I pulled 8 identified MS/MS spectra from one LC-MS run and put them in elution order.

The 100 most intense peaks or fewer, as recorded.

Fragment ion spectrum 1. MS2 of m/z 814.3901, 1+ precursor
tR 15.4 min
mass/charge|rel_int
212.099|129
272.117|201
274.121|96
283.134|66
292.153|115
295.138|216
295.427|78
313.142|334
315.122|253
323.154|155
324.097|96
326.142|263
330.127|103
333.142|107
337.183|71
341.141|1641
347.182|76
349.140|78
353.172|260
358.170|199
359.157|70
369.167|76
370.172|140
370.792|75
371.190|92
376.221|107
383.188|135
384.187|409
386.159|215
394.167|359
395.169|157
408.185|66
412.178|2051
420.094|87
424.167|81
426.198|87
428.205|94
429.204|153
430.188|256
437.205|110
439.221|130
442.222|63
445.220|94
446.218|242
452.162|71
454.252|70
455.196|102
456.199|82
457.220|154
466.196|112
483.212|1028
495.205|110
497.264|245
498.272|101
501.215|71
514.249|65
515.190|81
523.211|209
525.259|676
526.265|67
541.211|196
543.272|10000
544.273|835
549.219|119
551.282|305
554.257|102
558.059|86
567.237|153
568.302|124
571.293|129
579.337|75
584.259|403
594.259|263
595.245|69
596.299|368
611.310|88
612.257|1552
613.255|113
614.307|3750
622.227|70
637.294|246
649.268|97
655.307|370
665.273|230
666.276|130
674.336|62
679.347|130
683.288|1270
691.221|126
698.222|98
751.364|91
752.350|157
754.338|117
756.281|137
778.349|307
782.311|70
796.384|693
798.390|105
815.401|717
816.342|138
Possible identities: {"AEAPGGEAL": "99%"}
Neutral mass: 813.383 Da
Marked peaks: 212.099 PGG internal, 272.117 b3+, 283.134 APGG internal, 315.122 GGEA internal, 341.141 PGGE internal, 369.167 b4+, 371.190 y4-H2O+, 408.185 b5-H2O+, 412.178 PGGEA internal, 426.198 b5+, 428.205 y5-H2O+, 446.218 y5+, 483.212 b6+, 525.259 y6-H2O+, 526.265 y6-H2O+ 13C, 543.272 y6+, 544.273 y6+ 13C, 584.259 a7+, 596.299 y7-H2O+, 612.257 b7+, 613.255 b7+ 13C, 614.307 y7+, 665.273 b8-H2O+, 666.276 b8-H2O+ 13C, 683.288 b8+, 796.384 precursor-H2O+

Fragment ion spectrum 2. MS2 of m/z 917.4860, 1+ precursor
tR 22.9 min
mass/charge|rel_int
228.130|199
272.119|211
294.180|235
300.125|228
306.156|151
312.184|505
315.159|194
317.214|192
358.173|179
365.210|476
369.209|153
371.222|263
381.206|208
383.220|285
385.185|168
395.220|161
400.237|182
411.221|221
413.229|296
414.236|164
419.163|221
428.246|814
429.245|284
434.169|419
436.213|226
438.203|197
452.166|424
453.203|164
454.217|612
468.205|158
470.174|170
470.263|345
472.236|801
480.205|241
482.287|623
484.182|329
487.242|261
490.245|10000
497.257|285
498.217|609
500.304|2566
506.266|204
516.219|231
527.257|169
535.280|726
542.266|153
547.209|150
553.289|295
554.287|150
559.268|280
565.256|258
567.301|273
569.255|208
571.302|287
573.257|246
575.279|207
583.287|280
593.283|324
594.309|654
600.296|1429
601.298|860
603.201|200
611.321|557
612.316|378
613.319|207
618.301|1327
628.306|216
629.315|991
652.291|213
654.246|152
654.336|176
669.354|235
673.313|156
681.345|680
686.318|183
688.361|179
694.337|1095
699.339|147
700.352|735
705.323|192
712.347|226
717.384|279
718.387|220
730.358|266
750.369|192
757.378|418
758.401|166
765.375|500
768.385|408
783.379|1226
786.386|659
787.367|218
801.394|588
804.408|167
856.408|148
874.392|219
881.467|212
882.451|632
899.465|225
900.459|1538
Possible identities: {"ISVQPSSSL": "99%"}
Neutral mass: 916.479 Da
Marked peaks: 228.130 VQ internal, 272.119 PSS internal, 306.156 y3+, 315.159 SVQ internal, 411.221 b4-NH3+, 428.246 b4+, 429.245 b4+ 13C, 472.236 y5-H2O+, 490.245 y5+, 594.309 b6-H2O+, 600.296 y6-H2O+, 601.298 y6-H2O+ 13C, 612.316 b6+, 613.319 b6+ 13C, 618.301 y6+, 681.345 b7-H2O+, 699.339 b7+, 700.352 y7-NH3+, 717.384 y7+, 718.387 y7+ 13C, 758.401 a8+, 768.385 b8-H2O+, 786.386 b8+, 787.367 y8-NH3+, 804.408 y8+, 899.465 precursor-H2O+, 900.459 precursor-NH3+

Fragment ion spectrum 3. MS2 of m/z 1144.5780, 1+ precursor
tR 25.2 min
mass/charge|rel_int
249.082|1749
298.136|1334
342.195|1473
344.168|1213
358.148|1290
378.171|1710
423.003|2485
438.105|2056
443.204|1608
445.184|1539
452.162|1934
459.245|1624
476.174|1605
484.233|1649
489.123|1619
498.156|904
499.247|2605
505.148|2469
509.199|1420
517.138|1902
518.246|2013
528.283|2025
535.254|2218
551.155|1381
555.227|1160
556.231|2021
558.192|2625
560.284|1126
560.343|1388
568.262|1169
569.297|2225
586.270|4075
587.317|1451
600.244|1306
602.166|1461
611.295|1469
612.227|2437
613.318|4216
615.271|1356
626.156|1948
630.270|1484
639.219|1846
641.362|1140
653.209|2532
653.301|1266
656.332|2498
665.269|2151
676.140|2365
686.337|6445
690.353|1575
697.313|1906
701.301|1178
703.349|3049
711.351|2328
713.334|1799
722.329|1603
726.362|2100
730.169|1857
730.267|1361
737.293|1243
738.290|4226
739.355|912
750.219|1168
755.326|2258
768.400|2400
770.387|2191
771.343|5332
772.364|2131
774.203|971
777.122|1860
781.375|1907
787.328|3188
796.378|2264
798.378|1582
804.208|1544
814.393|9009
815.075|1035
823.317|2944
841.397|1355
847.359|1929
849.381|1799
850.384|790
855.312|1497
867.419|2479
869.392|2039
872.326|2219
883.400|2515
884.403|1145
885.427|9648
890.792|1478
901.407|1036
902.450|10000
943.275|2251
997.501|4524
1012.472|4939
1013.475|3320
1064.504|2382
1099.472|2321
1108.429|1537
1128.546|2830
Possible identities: {"IEDLSQQAQL": "99%"}
Neutral mass: 1143.571 Da
Marked peaks: 358.148 b3+, 445.184 EDLS internal, 459.245 y4+, 587.317 y5+, 656.332 y6-H2O+, 686.337 b6+, 770.387 y7-NH3+, 796.378 b7-H2O+, 814.393 b7+, 867.419 b8-H2O+, 885.427 b8+, 902.450 y8+

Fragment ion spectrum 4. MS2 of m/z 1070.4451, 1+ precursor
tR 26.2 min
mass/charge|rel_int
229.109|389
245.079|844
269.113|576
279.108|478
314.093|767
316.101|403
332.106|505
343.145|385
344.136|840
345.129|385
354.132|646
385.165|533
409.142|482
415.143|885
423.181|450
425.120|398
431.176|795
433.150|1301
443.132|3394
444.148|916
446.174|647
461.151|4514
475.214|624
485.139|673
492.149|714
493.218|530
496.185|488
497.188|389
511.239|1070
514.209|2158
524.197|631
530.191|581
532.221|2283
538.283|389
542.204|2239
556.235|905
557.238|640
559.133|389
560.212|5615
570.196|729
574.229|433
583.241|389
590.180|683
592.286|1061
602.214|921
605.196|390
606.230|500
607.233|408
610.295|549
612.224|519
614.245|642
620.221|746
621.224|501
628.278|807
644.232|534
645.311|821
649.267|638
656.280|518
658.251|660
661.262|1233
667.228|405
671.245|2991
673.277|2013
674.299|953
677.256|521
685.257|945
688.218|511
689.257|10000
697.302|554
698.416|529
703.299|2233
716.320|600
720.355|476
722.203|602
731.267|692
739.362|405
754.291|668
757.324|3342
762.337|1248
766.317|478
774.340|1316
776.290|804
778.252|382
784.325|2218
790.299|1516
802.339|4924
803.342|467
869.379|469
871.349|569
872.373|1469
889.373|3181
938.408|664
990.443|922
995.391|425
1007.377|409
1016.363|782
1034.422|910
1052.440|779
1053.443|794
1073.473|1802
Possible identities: {"ESDEVELSY": "99%"}
Neutral mass: 1069.438 Da
Marked peaks: 245.079 DE internal, 269.113 y2+, 332.106 b3+, 431.176 SDEV internal, 433.150 a4+, 443.132 b4-H2O+, 461.151 b4+, 493.218 y4-H2O+, 511.239 y4+, 532.221 a5+, 542.204 b5-H2O+, 560.212 b5+, 592.286 y5-H2O+, 610.295 y5+, 661.262 a6+, 671.245 b6-H2O+, 689.257 b6+, 739.362 y6+, 774.340 a7+, 784.325 b7-H2O+, 802.339 b7+, 803.342 b7+ 13C, 871.349 b8-H2O+, 889.373 b8+, 1052.440 precursor-H2O+, 1053.443 precursor-NH3+

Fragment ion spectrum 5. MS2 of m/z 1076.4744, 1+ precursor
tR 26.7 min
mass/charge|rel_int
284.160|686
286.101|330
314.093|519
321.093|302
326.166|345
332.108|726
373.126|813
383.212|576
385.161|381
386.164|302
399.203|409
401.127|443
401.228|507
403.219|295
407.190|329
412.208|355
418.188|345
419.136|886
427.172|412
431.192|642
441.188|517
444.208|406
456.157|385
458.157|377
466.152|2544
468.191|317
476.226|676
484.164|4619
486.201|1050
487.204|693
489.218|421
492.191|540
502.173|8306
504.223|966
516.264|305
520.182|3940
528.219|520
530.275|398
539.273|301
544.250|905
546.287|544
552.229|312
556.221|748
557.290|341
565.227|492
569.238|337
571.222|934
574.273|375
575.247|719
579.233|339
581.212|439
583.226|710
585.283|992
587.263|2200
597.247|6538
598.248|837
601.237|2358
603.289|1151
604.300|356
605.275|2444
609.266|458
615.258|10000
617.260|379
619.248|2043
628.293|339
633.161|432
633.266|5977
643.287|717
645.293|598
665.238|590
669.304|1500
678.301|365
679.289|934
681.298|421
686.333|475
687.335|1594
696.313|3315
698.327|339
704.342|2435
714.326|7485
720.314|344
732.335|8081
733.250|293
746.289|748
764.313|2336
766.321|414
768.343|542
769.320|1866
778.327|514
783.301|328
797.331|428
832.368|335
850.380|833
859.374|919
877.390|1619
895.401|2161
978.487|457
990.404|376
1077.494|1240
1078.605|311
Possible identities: {"ESDSTIVYY": "99%"}
Neutral mass: 1075.467 Da
Marked peaks: 332.108 b3+, 401.127 b4-H2O+, 419.136 b4+, 444.208 y3+, 492.191 a5+, 502.173 b5-H2O+, 520.182 b5+, 539.273 y4-H2O+, 557.290 y4+, 605.275 a6+, 615.258 b6-H2O+, 633.266 b6+, 704.342 a7+, 714.326 b7-H2O+, 732.335 b7+, 877.390 b8-H2O+, 895.401 b8+

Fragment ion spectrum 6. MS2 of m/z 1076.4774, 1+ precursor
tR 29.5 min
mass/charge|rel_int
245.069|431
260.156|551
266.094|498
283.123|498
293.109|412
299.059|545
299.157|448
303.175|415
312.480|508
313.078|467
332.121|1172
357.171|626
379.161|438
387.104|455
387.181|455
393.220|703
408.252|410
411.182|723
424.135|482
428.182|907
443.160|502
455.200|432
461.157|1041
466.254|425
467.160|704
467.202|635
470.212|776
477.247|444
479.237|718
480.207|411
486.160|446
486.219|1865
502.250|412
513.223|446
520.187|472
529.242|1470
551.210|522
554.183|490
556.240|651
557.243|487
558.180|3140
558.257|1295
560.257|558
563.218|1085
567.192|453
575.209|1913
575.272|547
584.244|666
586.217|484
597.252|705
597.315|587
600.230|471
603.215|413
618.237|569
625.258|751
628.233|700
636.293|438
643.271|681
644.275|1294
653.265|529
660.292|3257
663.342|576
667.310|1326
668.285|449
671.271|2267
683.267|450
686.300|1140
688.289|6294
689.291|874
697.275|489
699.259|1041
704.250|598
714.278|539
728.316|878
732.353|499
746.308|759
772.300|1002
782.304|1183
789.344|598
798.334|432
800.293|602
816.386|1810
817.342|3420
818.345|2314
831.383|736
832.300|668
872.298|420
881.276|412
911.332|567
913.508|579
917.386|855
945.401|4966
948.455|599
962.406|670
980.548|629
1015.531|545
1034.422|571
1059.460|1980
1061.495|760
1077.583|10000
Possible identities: {"MEAENLEQL": "99%"}
Neutral mass: 1075.470 Da
Marked peaks: 260.156 y2+, 332.121 b3+, 357.171 ENL internal, 443.160 b4-H2O+, 461.157 b4+, 486.219 ENLE internal, 558.180 b5-NH3+, 575.209 b5+, 660.292 a6+, 671.271 b6-NH3+, 688.289 b6+, 689.291 b6+ 13C, 728.316 y6-NH3+, 789.344 a7+, 800.293 b7-NH3+, 816.386 y7+, 817.342 b7+, 818.345 b7+ 13C, 917.386 a8+, 945.401 b8+, 1059.460 precursor-NH3+

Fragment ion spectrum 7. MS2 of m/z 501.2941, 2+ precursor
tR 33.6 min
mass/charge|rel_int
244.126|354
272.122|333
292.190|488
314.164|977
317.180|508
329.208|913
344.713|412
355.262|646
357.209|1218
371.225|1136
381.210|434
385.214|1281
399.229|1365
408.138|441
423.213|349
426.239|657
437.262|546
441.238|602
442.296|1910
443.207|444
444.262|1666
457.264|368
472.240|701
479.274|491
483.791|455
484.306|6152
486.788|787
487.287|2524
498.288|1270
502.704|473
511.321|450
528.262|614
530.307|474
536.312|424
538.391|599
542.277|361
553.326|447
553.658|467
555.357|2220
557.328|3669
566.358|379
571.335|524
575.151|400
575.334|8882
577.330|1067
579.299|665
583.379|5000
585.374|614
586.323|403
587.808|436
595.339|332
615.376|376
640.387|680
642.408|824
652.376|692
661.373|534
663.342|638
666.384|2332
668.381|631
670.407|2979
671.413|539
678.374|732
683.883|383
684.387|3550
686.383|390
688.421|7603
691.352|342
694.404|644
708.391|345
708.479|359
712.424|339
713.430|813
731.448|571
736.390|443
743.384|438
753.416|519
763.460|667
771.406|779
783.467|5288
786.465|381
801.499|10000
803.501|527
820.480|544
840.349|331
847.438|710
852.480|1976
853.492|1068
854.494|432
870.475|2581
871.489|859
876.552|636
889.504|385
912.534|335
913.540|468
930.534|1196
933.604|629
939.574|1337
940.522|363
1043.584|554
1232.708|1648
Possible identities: {"AELIKEVSL": "99%"}
Neutral mass: 1000.574 Da
Marked peaks: 314.164 b3+, 344.713 y6++, 355.262 LIK internal, 357.209 KEV internal, 371.225 IKE internal, 457.264 y8-NH3++, 484.306 ELIK internal, 555.357 b5+, 557.328 y5-H2O+, 575.334 y5+, 666.384 b6-H2O+, 670.407 y6-H2O+, 671.413 y6-H2O+ 13C, 684.387 b6+, 688.421 y6+, 783.467 b7+, 801.499 y7+, 852.480 b8-H2O+, 853.492 b8-H2O+ 13C, 854.494 b8-H2O+ 13C2, 870.475 b8+, 871.489 b8+ 13C, 912.534 y8-H2O+, 913.540 y8-NH3+, 930.534 y8+

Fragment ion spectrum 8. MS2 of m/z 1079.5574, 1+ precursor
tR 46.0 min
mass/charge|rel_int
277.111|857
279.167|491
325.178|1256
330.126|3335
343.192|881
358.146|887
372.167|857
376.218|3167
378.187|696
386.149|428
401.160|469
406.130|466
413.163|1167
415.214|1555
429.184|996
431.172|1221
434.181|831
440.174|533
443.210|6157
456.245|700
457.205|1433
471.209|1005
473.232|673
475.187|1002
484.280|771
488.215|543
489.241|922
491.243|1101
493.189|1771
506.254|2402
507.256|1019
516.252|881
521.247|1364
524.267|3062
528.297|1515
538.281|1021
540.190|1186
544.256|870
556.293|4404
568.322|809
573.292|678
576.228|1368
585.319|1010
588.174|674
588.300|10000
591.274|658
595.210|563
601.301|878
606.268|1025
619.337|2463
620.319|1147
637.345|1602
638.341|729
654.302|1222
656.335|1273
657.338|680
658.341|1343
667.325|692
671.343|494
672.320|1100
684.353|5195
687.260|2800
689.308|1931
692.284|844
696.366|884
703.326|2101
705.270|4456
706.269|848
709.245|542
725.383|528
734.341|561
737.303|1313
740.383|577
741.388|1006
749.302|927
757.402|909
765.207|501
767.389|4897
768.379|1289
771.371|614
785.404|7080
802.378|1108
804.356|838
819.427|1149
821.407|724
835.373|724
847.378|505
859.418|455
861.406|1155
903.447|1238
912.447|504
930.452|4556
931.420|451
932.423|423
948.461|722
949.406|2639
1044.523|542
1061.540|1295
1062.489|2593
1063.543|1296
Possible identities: {"AEEILQTYL": "99%"}
Neutral mass: 1078.550 Da
Marked peaks: 330.126 b3+, 343.192 LQT internal, 372.167 EEI internal, 415.214 a4+, 443.210 b4+, 484.280 EILQ internal, 506.254 y4-H2O+, 507.256 y4-H2O+ 13C, 524.267 y4+, 528.297 a5+, 538.281 b5-H2O+, 556.293 b5+, 619.337 y5-H2O+, 620.319 y5-NH3+, 637.345 y5+, 638.341 y5+ 13C, 667.325 b6-NH3+, 684.353 b6+, 757.402 a7+, 767.389 b7-H2O+, 768.379 b7-NH3+, 785.404 b7+, 930.452 b8-H2O+, 931.420 b8-NH3+, 932.423 b8-NH3+ 13C, 948.461 b8+, 1061.540 precursor-H2O+
Probable second peptide in the scan: FETDPDPFL [z=1] - 277.111 b2+, 279.167 y2+, 376.218 y3+, 491.243 y4+, 493.189 b4+, 588.300 y5+, 703.326 y6+, 705.270 b6+

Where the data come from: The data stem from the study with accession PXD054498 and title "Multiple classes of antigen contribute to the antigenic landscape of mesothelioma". Sample from Homo sapiens. Recorded for this sample: material: pleural effusion cells; clinical group: epithelioid malignant pleural mesothelioma; extract: HLA class I peptides (W6/32 immunoprecipitation). Keep in mind that nobody digested this sample with a protease before measuring it. Analysis was carried out on Bruker Daltonics timsTOF series.